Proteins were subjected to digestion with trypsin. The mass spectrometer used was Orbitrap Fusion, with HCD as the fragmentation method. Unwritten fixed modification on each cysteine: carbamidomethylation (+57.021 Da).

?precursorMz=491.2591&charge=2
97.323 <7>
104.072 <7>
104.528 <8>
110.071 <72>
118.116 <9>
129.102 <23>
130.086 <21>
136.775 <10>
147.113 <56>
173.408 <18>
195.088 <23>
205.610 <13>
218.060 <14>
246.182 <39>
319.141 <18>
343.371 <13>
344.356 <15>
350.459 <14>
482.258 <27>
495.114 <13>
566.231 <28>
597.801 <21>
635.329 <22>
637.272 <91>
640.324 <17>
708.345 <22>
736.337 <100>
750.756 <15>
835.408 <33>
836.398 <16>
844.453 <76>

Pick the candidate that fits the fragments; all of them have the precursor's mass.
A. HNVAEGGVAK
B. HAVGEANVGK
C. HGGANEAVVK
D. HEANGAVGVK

HGGANEAVVK, choice C. How many b and y ions match? 3 for A, 3 for B, 9 for C and 5 for D.

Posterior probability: 0.99
Peak annotations: 147.113 (y1), 246.182 (y2), 844.453 (y9), 195.088 (b2), 566.231 (b6), 637.272 (b7), 319.141 (b7^2), 736.337 (b8), 835.408 (b9), 129.102 (y1-18), 130.086 (y1-17), 708.345 (a8), 482.258 (prec-18^2), 110.071 (immonium H)